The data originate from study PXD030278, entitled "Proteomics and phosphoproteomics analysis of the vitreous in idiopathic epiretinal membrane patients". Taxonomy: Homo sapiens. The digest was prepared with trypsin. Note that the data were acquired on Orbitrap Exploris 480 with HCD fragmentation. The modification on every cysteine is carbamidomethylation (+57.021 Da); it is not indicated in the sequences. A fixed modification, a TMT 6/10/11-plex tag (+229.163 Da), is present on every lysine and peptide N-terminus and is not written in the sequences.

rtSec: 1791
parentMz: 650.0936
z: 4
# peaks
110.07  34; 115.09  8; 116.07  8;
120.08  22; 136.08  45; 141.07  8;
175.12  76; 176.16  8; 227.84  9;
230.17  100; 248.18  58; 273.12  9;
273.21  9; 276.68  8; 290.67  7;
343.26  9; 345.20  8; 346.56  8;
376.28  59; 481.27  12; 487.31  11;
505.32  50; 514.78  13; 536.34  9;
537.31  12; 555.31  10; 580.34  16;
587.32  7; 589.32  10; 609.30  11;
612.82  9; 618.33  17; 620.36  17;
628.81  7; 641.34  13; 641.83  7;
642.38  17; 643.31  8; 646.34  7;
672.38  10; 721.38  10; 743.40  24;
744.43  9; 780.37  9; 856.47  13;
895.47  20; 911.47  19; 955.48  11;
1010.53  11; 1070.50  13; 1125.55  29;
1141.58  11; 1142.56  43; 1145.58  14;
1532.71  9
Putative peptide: HNVYIN(+0.98)GITYTPVSSTN(+0.98)EK, probability 0.95
Modifications: deamidation on N6 and deamidation on N17
Intensity explained: 45%
Bond coverage: 10 of 18
From protein: Alpha-2-macroglobulin (A2M, P01023)
Protein positions: 646-664
Species: Homo sapiens
Precursor neutral mass: 2596.345 Da
Peaks accounted for:
y1	376.28
y2	505.32
y3	620.36
y4	721.38
y6	895.47
b2	481.27
b3	580.34
b3(2+)	290.67
b4	743.40
b5	856.47
b7(2+)	514.78
y2-H2O	487.31
b7-H2O	1010.53
b9-H2O(2+)	612.82
H immonium	110.07
Y immonium	136.08
tag ion	230.17